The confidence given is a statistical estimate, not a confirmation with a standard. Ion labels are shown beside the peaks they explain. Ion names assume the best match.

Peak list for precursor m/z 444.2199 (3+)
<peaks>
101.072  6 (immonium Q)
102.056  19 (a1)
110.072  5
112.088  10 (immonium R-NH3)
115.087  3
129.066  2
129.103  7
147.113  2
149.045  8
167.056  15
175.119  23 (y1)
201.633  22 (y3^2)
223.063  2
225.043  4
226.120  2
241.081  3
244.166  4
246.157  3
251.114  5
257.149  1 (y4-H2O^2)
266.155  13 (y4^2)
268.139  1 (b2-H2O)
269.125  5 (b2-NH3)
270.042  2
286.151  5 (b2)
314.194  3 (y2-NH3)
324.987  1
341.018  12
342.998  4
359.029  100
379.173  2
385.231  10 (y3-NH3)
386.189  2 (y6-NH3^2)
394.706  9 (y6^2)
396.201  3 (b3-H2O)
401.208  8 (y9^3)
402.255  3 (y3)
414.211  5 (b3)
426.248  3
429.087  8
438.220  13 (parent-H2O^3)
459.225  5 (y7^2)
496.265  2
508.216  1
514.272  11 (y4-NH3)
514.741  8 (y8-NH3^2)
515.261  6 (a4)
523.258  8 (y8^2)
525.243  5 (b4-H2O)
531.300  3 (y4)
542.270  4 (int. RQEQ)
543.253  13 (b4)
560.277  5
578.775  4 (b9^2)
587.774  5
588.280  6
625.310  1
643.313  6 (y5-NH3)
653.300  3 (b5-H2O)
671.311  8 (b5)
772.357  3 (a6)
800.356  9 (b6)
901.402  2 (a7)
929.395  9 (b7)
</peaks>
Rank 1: ERQEQEEARR
Confidence in the match: 0.99
Other possibilities: none
PTMs: none; Explained intensity: 55%; Cleavages seen: 8 of 9; Protein: Src substrate cortactin (Cttn, Q60598); Protein positions: 380-389

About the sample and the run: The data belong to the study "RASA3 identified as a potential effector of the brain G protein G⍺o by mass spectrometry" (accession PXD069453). Source species: Mus musculus. Recorded for this sample: material: whole brain lysate immunoprecipitate; treatment: anti-Gαo IP, GDP; dose: 100 µM nucleotide; extract: gel plug in-gel tryptic digest. Digestion enzyme: trypsin. Instrument of acquisition: Q Exactive Plus.